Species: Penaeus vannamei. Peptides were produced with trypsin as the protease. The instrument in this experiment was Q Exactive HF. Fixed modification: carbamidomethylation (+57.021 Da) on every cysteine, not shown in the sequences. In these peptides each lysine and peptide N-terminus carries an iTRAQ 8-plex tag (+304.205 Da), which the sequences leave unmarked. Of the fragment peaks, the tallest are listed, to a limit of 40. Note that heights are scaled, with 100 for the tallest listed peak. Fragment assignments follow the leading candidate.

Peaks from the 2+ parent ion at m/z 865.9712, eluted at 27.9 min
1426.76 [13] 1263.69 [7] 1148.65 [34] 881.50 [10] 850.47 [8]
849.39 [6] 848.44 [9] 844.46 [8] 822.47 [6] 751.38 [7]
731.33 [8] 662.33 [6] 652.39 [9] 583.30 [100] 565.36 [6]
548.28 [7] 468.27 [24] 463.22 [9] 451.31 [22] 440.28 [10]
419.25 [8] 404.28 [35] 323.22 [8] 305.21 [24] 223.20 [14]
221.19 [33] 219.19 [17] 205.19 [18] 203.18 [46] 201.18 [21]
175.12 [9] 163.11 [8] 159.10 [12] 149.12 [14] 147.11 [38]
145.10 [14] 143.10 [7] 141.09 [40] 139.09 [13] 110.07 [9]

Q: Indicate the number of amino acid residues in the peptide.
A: 11 residues long.

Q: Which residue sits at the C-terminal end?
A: Lysine (K).

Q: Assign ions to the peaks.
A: y1 +K 451.31, y2 +N 565.36, y3 +S 652.39, y6 +SAA 881.50, y9 +PAV 1148.65, y10 +D 1263.69, b1 +Y 468.27, b2 +D 583.30, b4 +PA 751.38, b5 +V 850.47, b3-H2O 662.33, a1 440.28

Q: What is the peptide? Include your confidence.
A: YDPAVSAASNK
Certainty: 90%

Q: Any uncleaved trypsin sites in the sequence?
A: No missed cleavages.